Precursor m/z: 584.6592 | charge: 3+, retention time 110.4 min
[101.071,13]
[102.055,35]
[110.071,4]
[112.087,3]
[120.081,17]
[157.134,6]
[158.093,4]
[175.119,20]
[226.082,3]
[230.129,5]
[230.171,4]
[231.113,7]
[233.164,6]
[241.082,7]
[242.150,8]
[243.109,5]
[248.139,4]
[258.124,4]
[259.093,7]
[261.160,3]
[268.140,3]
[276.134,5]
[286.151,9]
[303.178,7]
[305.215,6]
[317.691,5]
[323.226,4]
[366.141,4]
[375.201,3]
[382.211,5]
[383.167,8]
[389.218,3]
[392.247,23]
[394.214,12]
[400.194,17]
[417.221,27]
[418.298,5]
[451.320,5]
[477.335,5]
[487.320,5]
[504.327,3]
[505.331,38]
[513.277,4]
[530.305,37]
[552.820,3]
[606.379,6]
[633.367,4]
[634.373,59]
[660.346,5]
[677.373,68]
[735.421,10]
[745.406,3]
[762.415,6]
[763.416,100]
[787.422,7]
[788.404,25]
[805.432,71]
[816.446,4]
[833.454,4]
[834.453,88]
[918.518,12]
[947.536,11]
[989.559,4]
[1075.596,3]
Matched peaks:
ion	m/z
y_1	175.12
y_2	303.18
y_3	417.22
y_4	530.31
y_5	677.37
y_6	805.43
y_7	918.52
y_8	989.56
b_1	392.25
b_2	505.33
b_3	634.37
b_4	763.42
b_5	834.45
b_6	947.54
b_7	1075.60
y_1-NH3	158.09
y_2-NH3	286.15
y_3-NH3	400.19
y_4-NH3	513.28
y_5-NH3	660.35
y_6-NH3	788.40
b_2-H2O	487.32
b_4-H2O	745.41
b_5-H2O	816.45
a_2	477.34
a_3	606.38
a_4	735.42
FI-CO internal	233.16
EE-H2O internal	241.08
IQ internal	242.15
NQ internal	243.11
QF-CO internal	248.14
EE internal	259.09
FI internal	261.16
QF internal	276.13
FIN internal	375.20
IQF internal	389.22
imm Q	101.07
imm E	102.06
imm R-NH3	112.09
imm F	120.08
cleaved tag	305.22
First choice: (+304.21)-SLEEAIQFINQR - very strong, 99%
Modifications: a TMTpro tag on the N-terminus; Chemical formula: C71[13C]7H127N19[15N]2O24; Theoretical neutral mass: 1750.9538 Da; Mass error: +1.1 ppm; Matched intensity: 88%; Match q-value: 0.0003; Residues the ladder does not order: none

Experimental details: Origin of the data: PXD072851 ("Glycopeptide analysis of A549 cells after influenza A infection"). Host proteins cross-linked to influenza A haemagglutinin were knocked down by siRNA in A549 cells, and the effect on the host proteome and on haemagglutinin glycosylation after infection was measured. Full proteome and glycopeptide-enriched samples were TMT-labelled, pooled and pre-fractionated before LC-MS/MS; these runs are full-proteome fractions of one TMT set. Conditions of this sample: organism: Homo sapiens; influenza A virus; strain: A549; material: cells; fraction: F14. enzyme=trypsin. Fragmentation was done with HCD.